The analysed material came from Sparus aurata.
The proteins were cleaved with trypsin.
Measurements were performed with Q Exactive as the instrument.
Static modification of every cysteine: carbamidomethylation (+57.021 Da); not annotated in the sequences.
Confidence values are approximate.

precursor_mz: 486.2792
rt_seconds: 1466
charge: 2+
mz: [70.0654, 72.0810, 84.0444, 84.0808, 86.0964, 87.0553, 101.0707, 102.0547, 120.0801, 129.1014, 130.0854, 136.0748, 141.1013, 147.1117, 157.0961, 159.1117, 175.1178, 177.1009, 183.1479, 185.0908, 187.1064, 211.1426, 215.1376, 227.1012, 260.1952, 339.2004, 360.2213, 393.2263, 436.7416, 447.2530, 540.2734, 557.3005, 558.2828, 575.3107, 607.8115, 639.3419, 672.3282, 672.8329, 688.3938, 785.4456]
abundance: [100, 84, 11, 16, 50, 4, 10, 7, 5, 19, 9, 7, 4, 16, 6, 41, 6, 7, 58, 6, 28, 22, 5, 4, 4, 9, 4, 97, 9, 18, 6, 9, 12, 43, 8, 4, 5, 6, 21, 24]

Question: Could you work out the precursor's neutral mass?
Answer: M = (m/z − 1.00728) × 2 = 970.544 Da.

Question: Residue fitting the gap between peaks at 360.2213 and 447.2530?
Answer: That is a gap of 87.0317, so it matches serine (S) (residue mass 87.0320).

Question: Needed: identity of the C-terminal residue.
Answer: Lysine, K.

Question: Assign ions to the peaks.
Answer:
* 70.0654 = imm P
* 72.0810 = imm V
* 84.0444 = imm Q-17
* 84.0808 = imm K-17
* 86.0964 = imm L/I
* 87.0553 = imm N
* 101.0707 = imm Q
* 129.1014 = y1-18
* 130.0854 = y1-17
* 147.1117 = y1
* 157.0961 = int. SP-28
* 159.1117 = a2
* 183.1479 = int. PI-28
* 185.0908 = int. SP
* 187.1064 = b2
* 211.1426 = int. PI
* 339.2004 = int. PIQ
* 360.2213 = y3
* 393.2263 = y7^2
* 436.7416 = y8^2
* 447.2530 = y4
* 540.2734 = int. PIQSN
* 557.3005 = y5-18
* 558.2828 = y5-17
* 575.3107 = y5
* 639.3419 = int. PIQSNV
* 688.3938 = y6
* 785.4456 = y7

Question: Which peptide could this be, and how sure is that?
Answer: VSPIQSNVK [0.99]